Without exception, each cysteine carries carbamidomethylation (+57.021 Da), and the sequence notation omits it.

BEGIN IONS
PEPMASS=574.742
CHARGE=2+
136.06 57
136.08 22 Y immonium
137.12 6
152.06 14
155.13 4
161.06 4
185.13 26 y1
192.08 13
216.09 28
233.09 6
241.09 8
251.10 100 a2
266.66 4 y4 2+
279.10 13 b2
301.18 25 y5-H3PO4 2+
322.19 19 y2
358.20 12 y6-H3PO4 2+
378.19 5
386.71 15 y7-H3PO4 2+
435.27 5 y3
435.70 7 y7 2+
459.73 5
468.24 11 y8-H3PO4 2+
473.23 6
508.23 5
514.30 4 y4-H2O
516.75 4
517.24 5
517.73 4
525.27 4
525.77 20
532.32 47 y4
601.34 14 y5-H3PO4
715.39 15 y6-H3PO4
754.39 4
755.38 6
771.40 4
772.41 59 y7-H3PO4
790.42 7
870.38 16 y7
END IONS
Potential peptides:
- DYGNS(ph)PLHR(+10) | very high
Modified residues: phosphorylation on S5 and a heavy SILAC label on R9 | Formula: C39[13C]6H68N11[15N]4O18P | Theoretical neutral mass: 1147.4687 Da | Share of listed intensity explained: 65% | Bond coverage: 5 of 8 | Neutral mass: 1147.469 Da | Residues whose order the peaks leave open: D1-Y2, G3-S5

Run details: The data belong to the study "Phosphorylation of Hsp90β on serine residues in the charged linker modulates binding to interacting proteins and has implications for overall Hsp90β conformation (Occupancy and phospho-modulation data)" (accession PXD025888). Organism(s): Homo sapiens. The mass spectrometer was Orbitrap Fusion.